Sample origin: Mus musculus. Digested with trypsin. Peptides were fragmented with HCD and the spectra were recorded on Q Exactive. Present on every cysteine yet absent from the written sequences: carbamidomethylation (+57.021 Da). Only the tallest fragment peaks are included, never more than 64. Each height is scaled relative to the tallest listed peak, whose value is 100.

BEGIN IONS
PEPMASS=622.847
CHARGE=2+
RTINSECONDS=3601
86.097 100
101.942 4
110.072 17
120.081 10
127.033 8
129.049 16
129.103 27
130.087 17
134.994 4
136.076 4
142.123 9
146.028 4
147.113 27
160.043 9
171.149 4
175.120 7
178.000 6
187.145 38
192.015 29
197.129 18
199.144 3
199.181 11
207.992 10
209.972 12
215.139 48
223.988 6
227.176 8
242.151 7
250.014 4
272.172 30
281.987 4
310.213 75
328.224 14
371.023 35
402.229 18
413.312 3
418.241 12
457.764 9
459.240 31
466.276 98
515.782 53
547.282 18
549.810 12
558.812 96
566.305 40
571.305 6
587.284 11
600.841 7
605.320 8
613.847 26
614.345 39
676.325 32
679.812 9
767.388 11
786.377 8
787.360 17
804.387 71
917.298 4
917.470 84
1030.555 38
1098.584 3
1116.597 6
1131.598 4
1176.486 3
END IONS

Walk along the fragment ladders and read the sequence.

The precursor appears at m/z 622.847 with charge 2+; its neutral mass is 1243.679 Da.

y series, reading in from the C-terminus, initial value water plus a proton (19.018):
y1 147.113: +128.095 = K
y3 418.241: +271.128 = possibly D + R (order not shown)
y4 547.282: +129.041 = E
y5 676.325: +129.043 = E
y6 804.387: +128.062 = Q
y7 917.470: +113.083 = L/I
y8 1030.555: +113.085 = L/I
y9 1131.598: +101.043 = T
What remains between the final y ion and the whole peptide (MH+)? 113.09 = L/I

The b ladder begins at 1.007 (a proton) and is read from the N-terminus:
b2 215.139: +214.132 = possibly L/I + T (order not shown)
b3 328.224: +113.085 = L/I
b? 1098.584: +770.360 = an unassigned stretch
Whole peptide (MH+, less water) minus the last b ion: 128.09 = K

Sequence with mass gaps: LTLLQEE<271.128>K. Mass does not tell L from I, so L stands for either.

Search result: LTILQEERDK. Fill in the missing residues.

Gap 271.128 -> RD (271.128)
The whole peptide comes to 1243.677 Da, against 1243.679 measured.

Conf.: very high, 99%
Peak assignments: 86.097 is imm. L/I, 129.103 is y1-H2O, 130.087 is y1-NH3, 147.113 is y1, 187.145 is a2, 197.129 is b2-H2O, 199.181 is int(IL-CO), 215.139 is b2, 227.176 is int(IL), 242.151 is int(LQ), 310.213 is b3-H2O, 328.224 is b3, 418.241 is y3, 459.240 is y7²⁺, 515.782 is y8²⁺, 547.282 is y4, 566.305 is y9²⁺, 613.847 is precursor-H2O²⁺, 614.345 is precursor-H2O²⁺+i, 676.325 is y5, 786.377 is y6-H2O, 787.360 is y6-NH3, 804.387 is y6, 917.470 is y7, 1030.555 is y8, 1098.584 is b9, 1131.598 is y9